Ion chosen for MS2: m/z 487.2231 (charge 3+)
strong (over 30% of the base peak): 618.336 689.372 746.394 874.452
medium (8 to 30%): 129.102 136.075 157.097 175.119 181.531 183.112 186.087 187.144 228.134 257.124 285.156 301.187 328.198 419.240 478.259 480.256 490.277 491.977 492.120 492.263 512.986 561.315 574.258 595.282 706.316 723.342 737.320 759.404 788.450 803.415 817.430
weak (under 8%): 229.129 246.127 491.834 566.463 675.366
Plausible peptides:
- RSENSYQDAFSR (fairly high)
Mods: none; Elemental formula: C60H90N20O23; Theoretical neutral mass: 1458.6488 Da; Precursor mass error: -0.9 ppm; Intensity explained: 17%; Bonds covered: 5 of 11; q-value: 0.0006; Observed mass: 1458.647 Da; Residues whose order the peaks leave open: R1-S5, A9-S11
Fragment ions:
m/z 574.258: b_5
m/z 136.075: immonium Y
m/z 723.342: y_6
m/z 595.282: y_5
m/z 480.256: y_4
m/z 737.320: b_6
m/z 706.316: y_6-NH3
m/z 175.119: y_1
Further peaks fit a co-eluting peptide: VGAGAGAAPFR, charge 2, m/z 487.26; its peaks: b_2 157.097, b_3 228.134, b_4 285.156, y_3 419.240, y_4 490.277, y_5 561.315, y_6 618.336, y_7 689.372, y_8 746.394, y_9 817.430, y_10 874.452

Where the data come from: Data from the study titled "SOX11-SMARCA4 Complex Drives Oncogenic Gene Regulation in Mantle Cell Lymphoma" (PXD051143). The sample comes from Homo sapiens. Sample details: strain: JVM2; material: nuclear protein extract; genotype: BioID2-SOX11 fusion; treatment: doxycycline 0.1 ug/mL and biotin 50 uM; time: 24 h; extract: streptavidin pull-down of biotinylated proteins. Protease: trypsin. Mass spectrometer: Orbitrap Fusion Lumos. Fragmentation method: HCD.